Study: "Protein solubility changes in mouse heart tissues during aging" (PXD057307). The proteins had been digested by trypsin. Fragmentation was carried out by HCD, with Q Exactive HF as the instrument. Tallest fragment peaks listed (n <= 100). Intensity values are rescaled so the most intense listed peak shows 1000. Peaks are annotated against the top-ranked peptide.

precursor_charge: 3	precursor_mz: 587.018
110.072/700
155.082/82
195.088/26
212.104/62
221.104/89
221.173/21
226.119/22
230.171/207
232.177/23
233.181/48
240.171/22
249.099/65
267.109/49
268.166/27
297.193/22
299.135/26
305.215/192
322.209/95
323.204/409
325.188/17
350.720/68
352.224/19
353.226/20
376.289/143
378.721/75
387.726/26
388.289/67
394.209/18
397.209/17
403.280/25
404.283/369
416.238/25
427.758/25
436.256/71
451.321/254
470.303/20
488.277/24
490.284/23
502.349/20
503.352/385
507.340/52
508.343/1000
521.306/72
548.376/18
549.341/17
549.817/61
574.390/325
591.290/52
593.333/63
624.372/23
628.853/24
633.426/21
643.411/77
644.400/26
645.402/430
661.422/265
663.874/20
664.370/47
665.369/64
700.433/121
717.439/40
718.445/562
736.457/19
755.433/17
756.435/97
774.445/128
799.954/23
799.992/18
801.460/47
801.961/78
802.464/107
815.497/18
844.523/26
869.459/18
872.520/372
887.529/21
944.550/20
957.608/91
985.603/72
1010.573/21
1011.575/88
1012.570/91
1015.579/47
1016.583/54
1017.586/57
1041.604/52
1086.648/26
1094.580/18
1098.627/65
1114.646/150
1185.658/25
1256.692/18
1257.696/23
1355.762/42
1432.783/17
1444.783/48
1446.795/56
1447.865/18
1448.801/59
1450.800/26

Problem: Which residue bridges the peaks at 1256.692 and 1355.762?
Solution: The gap comes to 99.070. The residue that fits is valine (V), residue mass 99.068.

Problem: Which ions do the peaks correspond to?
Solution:
451.321,y1
508.343,y2
645.402,y3
323.204,y3++
774.445,y4
387.726,y4++
887.529,y5
944.550,y6
1041.604,y7
521.306,y7++
1098.627,y8
549.817,y8++
1185.658,y9
593.333,y9++
1256.692,y10
628.853,y10++
1355.762,y11
404.283,b1
503.352,b2
574.390,b3
661.422,b4
718.445,b5
815.497,b6
872.520,b7
985.603,b8
1114.646,b9
756.435,y4-H2O
378.721,y4-H2O++
643.411,b4-H2O
700.433,b5-H2O
376.289,a1
633.426,a4
844.523,a7
957.608,a8
1086.648,a9
155.082,GP internal
195.088,HG internal
212.104,GPG internal
249.099,EH-H2O internal
267.109,EH internal
268.166,PGL internal
299.135,SGPG internal
325.188,GPGL internal
397.209,PGLE internal
591.290,PGLEHG internal
110.072,Imm-H
305.215,whole tag
1257.696,y10 isotope

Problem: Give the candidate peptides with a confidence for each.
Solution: (tmtpro)-VVASGPGLEHGK(tmtpro), probability 99%

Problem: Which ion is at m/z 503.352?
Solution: The ion observed at m/z 503.352 is b2. It represents the first 2 residues (VV), charge 1+.

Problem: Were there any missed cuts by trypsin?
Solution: Zero missed sites.